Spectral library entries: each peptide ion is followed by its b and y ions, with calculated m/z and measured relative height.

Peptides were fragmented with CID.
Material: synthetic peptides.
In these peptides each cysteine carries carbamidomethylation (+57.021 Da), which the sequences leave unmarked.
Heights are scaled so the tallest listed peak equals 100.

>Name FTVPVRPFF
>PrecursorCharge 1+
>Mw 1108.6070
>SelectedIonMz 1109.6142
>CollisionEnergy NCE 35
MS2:
410.2074(17) [y(3)]
445.2445(15) [b(4)]
544.3130(2) [b(5)]
566.3085(85) [y(4)]
665.3770(5) [y(5)]
700.4141(2) [b(6)]
762.4297(100) [y(6)]
861.4981(29) [y(7)]
944.5353(20) [b(8)]
962.5458(10) [y(8)]

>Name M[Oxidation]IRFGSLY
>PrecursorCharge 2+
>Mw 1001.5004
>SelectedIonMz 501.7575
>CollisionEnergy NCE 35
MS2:
182.0812(29) [y(1)]
261.1267(3) [b(2)]
295.1652(9) [y(2)]
311.1625(1) [b(5)++]
354.6785(4) [b(6)++]
371.6978(5) [y(6)++]
382.1973(2) [y(3)]
411.2206(39) [b(7)++]
417.2278(14) [b(3)]
428.2398(6) [y(7)++]
439.2187(4) [y(4)]
564.2963(4) [b(4)]
586.2871(10) [y(5)]
621.3177(5) [b(5)]
708.3497(25) [b(6)]
742.3882(16) [y(6)]
821.4338(100) [b(7)]

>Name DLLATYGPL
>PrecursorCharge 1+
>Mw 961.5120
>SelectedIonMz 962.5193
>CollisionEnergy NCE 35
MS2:
286.1761(2) [y(3)]
342.2024(2) [b(3)]
413.2395(2) [b(4)]
449.2395(13) [y(4)]
514.2871(10) [b(5)]
550.2871(22) [y(5)]
621.3243(19) [y(6)]
677.3505(44) [b(6)]
734.3719(100) [b(7)]
831.4247(11) [b(8)]
847.4924(2) [y(8)]

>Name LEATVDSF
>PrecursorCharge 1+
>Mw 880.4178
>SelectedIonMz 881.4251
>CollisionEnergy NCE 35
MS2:
314.1711(11) [b(3)]
368.1452(5) [y(3)]
415.2187(21) [b(4)]
467.2137(25) [y(4)]
514.2871(68) [b(5)]
568.2613(26) [y(5)]
629.3141(100) [b(6)]
639.2985(70) [y(6)]
716.3461(86) [b(7)]
768.3410(17) [y(7)]

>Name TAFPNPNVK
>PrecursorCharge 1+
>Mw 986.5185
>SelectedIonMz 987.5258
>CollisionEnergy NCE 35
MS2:
360.2242(1) [y(3)]
457.2769(58) [y(4)]
531.2562(2) [b(5)]
571.3198(6) [y(5)]
628.3090(1) [b(6)]
668.3726(100) [y(6)]
742.3519(5) [b(7)]
815.4410(32) [y(7)]
841.4203(20) [b(8)]
886.4781(4) [y(8)]

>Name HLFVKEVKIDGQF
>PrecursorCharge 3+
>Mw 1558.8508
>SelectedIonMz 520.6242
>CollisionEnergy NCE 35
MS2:
166.0863(11) [y(1)]
251.1503(8) [b(2)]
354.1898(3) [y(6)++]
377.7159(5) [b(6)++]
398.2187(3) [b(3)]
427.2502(5) [b(7)++]
466.1932(14) [y(4)]
468.2453(2) [y(8)++]
491.2976(4) [b(8)++]
497.2871(11) [b(4)]
532.2928(7) [y(9)++]
547.8397(3) [b(9)++]
579.2773(2) [y(5)]
581.8270(2) [y(10)++]
605.3531(14) [b(10)++]
625.3820(6) [b(5)]
633.8639(6) [b(11)++]
655.3611(9) [y(11)++]
697.8932(100) [b(12)++]
707.3723(8) [y(6)]
711.9032(5) [y(12)++]
754.4246(1) [b(6)]
806.4407(3) [y(7)]
853.4930(2) [b(7)]
935.4833(2) [y(8)]

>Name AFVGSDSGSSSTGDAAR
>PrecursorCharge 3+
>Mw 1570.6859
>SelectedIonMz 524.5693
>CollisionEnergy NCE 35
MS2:
219.1128(30) [b(2)]
318.1812(10) [b(3)]
432.2201(20) [y(4)]
489.2416(100) [y(5)]
590.2892(30) [y(6)]
677.3213(50) [y(7)]

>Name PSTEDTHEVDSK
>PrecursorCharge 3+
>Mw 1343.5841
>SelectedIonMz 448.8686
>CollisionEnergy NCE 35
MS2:
185.0921(2) [b(2)]
234.1448(28) [y(2)]
357.6745(2) [y(6)++]
384.6616(3) [b(7)++]
408.1983(22) [y(7)++]
415.1823(1) [b(4)]
498.7171(2) [b(9)++]
530.2093(16) [b(5)]
556.2305(100) [b(10)++]
577.2828(4) [y(5)]
580.7570(11) [y(10)++]
624.2729(14) [y(11)++]

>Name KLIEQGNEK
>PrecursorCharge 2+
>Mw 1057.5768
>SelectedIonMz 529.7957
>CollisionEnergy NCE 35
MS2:
224.1135(4) [y(4)++]
242.1863(8) [b(2)]
276.1554(8) [y(2)]
355.2704(14) [b(3)]
390.1983(2) [y(3)]
409.2061(4) [y(7)++]
447.2198(16) [y(4)]
456.7429(6) [b(8)++]
465.7482(22) [y(8)++]
484.3130(18) [b(4)]
575.2784(24) [y(5)]
612.3715(4) [b(5)]
669.3930(6) [b(6)]
704.3210(45) [y(6)]
783.4359(10) [b(7)]
817.4050(94) [y(7)]
912.4785(45) [b(8)]
930.4891(100) [y(8)]

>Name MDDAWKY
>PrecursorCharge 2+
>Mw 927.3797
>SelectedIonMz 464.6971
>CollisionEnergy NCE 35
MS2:
182.0812(42) [y(1)]
247.0747(46) [b(2)]
284.1499(44) [y(4)++]
310.1761(27) [y(2)]
341.6634(8) [y(5)++]
362.1017(23) [b(3)]
374.1602(12) [b(6)++]
399.1768(1) [y(6)++]
433.1388(22) [b(4)]
496.2554(39) [y(3)]
567.2925(24) [y(4)]
619.2181(38) [b(5)]
682.3195(100) [y(5)]
747.3130(33) [b(6)]
797.3464(77) [y(6)]

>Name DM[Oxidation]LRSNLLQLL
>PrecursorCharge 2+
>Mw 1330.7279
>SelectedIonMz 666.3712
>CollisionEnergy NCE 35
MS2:
245.1860(5) [y(2)]
373.2445(4) [y(3)]
478.7980(1) [y(8)++]
480.2526(3) [b(8)++]
486.3286(5) [y(4)]
532.2548(3) [b(4)]
535.3400(10) [y(9)++]
544.2819(33) [b(9)++]
599.4127(3) [y(5)]
600.8239(100) [b(10)++]
608.8577(3) [y(10)++]
619.2868(2) [b(5)]
733.3298(2) [b(6)]
800.4876(1) [y(7)]
846.4138(9) [b(7)]
959.4979(17) [b(8)]
1087.5564(17) [b(9)]

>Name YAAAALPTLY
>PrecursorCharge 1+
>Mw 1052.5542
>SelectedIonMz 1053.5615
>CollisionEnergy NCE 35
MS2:
377.1819(2) [b(4)]
448.2191(8) [b(5)]
493.2657(95) [y(4)]
561.3031(59) [b(6)]
606.3497(19) [y(5)]
658.3559(3) [b(7)]
677.3868(2) [y(6)]
748.4240(3) [y(7)]
759.4036(41) [b(8)]
819.4611(4) [y(8)]
872.4876(100) [b(9)]

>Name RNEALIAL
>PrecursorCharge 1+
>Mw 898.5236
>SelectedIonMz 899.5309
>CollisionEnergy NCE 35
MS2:
271.1513(8) [b(2)]
400.1939(43) [b(3)]
429.3072(2) [y(4)]
471.2310(15) [b(4)]
584.3151(35) [b(5)]
697.3992(50) [b(6)]
743.4298(2) [y(7)]
768.4363(100) [b(7)]